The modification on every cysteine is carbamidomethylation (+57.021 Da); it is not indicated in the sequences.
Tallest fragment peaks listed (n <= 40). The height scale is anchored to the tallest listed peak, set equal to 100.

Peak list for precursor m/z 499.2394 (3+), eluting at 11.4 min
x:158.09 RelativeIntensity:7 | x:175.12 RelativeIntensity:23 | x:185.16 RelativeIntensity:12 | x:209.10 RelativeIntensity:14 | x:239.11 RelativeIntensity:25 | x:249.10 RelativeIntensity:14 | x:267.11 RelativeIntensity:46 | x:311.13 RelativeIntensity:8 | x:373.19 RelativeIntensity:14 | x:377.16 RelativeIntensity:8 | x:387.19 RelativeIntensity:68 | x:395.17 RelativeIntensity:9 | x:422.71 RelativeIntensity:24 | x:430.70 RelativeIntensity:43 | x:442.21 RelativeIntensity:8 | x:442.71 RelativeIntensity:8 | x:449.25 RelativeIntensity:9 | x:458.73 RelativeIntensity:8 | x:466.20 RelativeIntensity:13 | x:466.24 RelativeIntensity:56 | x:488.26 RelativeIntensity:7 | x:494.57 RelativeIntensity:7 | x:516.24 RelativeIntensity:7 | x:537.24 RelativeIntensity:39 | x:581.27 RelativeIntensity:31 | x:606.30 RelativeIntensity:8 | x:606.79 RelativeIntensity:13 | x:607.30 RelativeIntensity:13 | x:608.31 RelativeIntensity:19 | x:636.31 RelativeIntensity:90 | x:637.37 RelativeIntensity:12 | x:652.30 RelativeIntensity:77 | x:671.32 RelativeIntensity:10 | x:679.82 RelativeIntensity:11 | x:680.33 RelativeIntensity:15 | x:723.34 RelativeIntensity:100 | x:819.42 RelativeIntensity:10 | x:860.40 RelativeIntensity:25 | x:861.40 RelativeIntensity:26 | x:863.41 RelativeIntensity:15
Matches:
* HEQAAVHAADGYAR, 0.99
Calculated monoisotopic mass: 1494.6964 Da
Precursor mass error: -0.0 ppm
Explained intensity: 84%
Bonds covered: 11 of 13
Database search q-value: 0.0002
Annotation: 723.34: y7, 636.31: b6, 652.30: y6, 387.19: b7++, 466.24: y4, 267.11: b2, 430.70: y8++, 537.24: b5, 581.27: y5, 861.40: y8 isotope, 860.40: y8, 239.11: a2, 422.71: b8++, 175.12: y1, 680.33: y13++ isotope, 209.10: internal HA, 249.10: b2-H2O, 607.30: y12-NH3++ isotope, 606.79: y12-NH3++, 466.20: b4, 679.82: y13++, 395.17: b3, 606.30: y12-H2O++, 377.16: b3-H2O, 158.09: y1-NH3

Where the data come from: Enzyme: trypsin. Mass spectrometer: Orbitrap Fusion. Fragmentation method: HCD.